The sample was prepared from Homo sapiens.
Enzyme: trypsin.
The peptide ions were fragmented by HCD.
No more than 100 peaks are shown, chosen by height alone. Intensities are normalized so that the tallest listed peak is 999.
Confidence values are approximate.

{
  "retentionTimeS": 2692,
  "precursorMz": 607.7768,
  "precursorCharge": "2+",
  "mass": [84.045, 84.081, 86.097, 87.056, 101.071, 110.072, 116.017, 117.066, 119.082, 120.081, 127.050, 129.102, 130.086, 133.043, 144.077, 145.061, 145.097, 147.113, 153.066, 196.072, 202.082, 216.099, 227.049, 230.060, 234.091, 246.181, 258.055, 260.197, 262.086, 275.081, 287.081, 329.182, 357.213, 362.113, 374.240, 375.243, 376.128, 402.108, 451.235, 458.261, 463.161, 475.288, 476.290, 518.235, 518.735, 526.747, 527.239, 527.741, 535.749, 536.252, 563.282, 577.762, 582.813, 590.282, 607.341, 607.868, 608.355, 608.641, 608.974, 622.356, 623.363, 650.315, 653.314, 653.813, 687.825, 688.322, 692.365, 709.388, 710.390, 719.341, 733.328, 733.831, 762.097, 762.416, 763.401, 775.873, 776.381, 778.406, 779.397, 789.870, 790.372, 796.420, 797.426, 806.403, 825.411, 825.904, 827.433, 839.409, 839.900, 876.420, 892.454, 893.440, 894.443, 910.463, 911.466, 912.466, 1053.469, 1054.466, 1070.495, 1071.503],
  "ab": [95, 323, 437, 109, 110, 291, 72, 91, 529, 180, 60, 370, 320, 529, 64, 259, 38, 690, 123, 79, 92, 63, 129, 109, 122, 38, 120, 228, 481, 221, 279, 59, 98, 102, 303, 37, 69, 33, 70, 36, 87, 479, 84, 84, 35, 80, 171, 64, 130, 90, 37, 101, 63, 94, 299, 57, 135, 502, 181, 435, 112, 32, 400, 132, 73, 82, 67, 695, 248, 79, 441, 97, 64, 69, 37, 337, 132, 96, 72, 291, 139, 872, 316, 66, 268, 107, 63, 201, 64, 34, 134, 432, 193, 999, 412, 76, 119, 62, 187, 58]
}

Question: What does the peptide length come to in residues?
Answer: Residues: 10.

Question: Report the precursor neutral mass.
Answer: 1213.539 Da, found by subtracting 1.00728 from the m/z and multiplying the difference by 2.

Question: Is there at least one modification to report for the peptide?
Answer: Affirmative: carbamylation on the N-terminus and carbamidomethylation on C2.

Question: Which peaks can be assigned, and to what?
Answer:
147.113,y1
260.197,y2
374.240,y3
475.288,y4
622.356,y5
709.388,y6
796.420,y7
910.463,y8
1070.495,y9
535.749,y9++
145.061,b1
129.102,y1-H2O
130.086,y1-NH3
357.213,y3-NH3
458.261,y4-NH3
692.365,y6-NH3
778.406,y7-H2O
779.397,y7-NH3
892.454,y8-H2O
893.440,y8-NH3
1053.469,y9-NH3
526.747,y9-H2O++
527.239,y9-NH3++
287.081,b2-H2O
402.108,b3-NH3
117.066,a1
202.082,int NS
216.099,int TN
275.081,int C[Carbamidomethyl]N
329.182,int TNL
362.113,int C[Carbamidomethyl]NS
84.081,immonium K-NH3
86.097,immonium L/I
87.056,immonium N
120.081,immonium F
133.043,immonium C(cam)
375.243,y3 iso1
476.290,y4 iso1
527.741,y9-NH3++ iso1
536.252,y9++ iso1
623.363,y5 iso1
710.390,y6 iso1
797.426,y7 iso1
894.443,y8-NH3 iso1
911.466,y8 iso1
912.466,y8 iso2
1054.466,y9-NH3 iso1
1071.503,y9 iso1

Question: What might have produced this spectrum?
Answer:
1. [Carbamyl]-TC[Carbamidomethyl]NSSFTNLK 99%

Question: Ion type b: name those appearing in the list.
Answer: b1.

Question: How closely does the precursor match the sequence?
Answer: Error in ppm: -0.6 (calculated m/z 607.7771).

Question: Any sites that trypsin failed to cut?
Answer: None.